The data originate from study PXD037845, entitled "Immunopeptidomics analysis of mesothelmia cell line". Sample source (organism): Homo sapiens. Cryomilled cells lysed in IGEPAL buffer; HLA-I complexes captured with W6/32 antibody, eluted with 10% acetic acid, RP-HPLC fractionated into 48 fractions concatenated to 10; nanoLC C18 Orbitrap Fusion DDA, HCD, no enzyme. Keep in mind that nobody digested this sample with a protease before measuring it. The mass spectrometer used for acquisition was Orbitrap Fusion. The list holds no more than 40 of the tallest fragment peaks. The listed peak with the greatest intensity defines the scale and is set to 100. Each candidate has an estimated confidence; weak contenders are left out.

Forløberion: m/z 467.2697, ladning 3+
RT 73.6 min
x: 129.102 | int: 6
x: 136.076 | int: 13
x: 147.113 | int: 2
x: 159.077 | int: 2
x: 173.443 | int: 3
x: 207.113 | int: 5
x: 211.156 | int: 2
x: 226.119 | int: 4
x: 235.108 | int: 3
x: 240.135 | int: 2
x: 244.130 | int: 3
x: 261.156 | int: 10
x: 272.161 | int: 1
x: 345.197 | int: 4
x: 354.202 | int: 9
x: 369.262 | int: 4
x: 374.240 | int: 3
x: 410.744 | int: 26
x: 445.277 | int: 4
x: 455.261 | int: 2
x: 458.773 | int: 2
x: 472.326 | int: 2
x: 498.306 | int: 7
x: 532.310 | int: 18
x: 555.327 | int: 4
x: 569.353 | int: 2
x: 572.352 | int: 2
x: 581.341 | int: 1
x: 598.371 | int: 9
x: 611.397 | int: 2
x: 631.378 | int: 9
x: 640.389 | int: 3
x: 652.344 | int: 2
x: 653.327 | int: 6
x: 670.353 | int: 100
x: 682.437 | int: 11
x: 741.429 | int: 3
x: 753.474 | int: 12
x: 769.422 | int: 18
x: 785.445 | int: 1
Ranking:
  RVIEGDVVSALNK (0.99)
PTMs: none
Formula: C60H106N18O20
Precursor error: +3.0 ppm
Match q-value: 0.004
Protein: LIM and senescent cell antigen-like-containing domain protein 1 (LIMS1, P48059)
Peak identities: b6 670.353; y5 532.310; b7 769.422; y2 261.156; y6 631.378; b4 498.306; b6-17 653.327; y1-18 129.102; y4 445.277; b5 555.327; b3 369.262; y2-17 244.130; y3 374.240; a7 741.429; b6-18 652.344; int. SA 159.077; y1 147.113; int. SAL 272.161